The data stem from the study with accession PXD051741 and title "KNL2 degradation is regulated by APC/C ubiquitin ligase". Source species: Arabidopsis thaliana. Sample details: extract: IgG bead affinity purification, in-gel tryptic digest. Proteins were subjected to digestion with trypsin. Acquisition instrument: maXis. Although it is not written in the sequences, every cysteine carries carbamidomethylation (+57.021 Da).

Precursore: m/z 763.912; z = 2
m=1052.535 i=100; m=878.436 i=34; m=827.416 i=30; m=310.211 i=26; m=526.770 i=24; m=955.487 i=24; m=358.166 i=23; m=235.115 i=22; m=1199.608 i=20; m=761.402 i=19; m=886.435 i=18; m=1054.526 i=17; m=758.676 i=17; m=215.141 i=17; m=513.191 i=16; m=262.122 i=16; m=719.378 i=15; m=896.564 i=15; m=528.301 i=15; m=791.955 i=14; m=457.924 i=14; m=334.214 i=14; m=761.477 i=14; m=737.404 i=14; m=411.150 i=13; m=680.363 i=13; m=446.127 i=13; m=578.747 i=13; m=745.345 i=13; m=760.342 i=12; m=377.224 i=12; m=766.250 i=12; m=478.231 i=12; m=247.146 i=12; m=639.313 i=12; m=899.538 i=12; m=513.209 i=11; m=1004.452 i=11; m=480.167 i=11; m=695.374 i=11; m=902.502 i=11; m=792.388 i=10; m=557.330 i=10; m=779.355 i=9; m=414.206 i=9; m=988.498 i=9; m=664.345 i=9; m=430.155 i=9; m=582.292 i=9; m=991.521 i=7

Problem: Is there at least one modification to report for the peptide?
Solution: None to report.

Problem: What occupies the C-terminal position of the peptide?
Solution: Arginine, i.e. R.

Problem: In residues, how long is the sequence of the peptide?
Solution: The peptide has 12 residues.

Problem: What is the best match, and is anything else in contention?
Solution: LTLFPQFMFNLR
Conf.: very high, 99%

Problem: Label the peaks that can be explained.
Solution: 680.36 [y5], 827.42 [y6], 955.49 [y7], 1052.54 [y8], 526.77 [y8²⁺], 1199.61 [y9], 215.14 [b2], 310.21 [b3-H2O]

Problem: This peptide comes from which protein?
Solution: Protein transport protein SEC23 F (SEC23F, Q8VXX0), residues 584 to 595; it is shared, with other genes numbering 2.

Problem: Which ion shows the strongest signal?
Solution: The ion y8 gives the peak at m/z 1052.535; it corresponds to the last 8 residues (PQFMFNLR), charge 1+.

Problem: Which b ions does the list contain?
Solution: b2.